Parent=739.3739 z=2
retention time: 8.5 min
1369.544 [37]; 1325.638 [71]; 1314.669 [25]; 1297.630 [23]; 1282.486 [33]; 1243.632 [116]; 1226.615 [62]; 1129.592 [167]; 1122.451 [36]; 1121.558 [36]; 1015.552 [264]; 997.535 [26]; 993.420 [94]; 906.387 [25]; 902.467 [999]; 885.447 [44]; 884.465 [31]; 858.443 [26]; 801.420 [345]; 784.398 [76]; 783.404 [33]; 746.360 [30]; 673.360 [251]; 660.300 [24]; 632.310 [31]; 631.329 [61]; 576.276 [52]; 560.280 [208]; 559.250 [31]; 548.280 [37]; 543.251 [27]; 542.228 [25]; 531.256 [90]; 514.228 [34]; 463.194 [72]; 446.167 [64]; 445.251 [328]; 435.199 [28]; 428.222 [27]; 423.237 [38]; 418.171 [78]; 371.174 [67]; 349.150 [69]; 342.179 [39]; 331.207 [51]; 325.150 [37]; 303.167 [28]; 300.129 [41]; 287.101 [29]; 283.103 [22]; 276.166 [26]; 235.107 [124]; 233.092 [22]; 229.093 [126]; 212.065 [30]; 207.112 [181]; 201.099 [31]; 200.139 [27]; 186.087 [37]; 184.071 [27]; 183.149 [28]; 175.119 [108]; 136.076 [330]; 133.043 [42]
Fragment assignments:
y1 +R 175.119
y3 +GV 331.207
y4 +N 445.251
y5 +D 560.280
y6 +L 673.360
y7 +Q 801.420
y8 +T 902.467
y9 +L 1015.552
y10 +N 1129.592
y11 +N 1243.632
y12 +A 1314.669
b2 +YA 235.107
b3 +N 349.150
b4 +N 463.194
b5 +L 576.276
y4-NH3 428.222
y5-NH3 543.251
y7-H2O 783.404
y7-NH3 784.398
y8-NH3 885.447
y9-H2O 997.535
y11-NH3 1226.615
b4-NH3 446.167
b5-NH3 559.250
b6-NH3 660.300
a2 207.112
a4 435.199
a5 548.280
internal-AN 186.087
internal-NN-CO 201.099
internal-NN 229.093
internal-DNG 287.101
internal-ANN 300.129
internal-NNL 342.179
imm Y 136.076
Interpretation: YANNLTQLDNGVR
How sure: secure
Runners-up: none
Modifications: none | Chemical formula: C62H100N20O22 | Monoisotopic mass: 1476.7321 Da | Mass error: +0.8 ppm | Backbone bonds with an ion: 11 of 12 | Precursor neutral mass: 1476.733 Da | Residues the ladder does not order: G11-V12

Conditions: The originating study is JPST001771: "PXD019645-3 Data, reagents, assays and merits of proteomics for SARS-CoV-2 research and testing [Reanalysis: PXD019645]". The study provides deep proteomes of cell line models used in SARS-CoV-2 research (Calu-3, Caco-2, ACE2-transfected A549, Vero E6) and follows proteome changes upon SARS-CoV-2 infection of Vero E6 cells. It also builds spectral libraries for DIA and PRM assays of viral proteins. Sample details: material: cells. Digestion protease: trypsin. Note that the instrument was Orbitrap Fusion Lumos.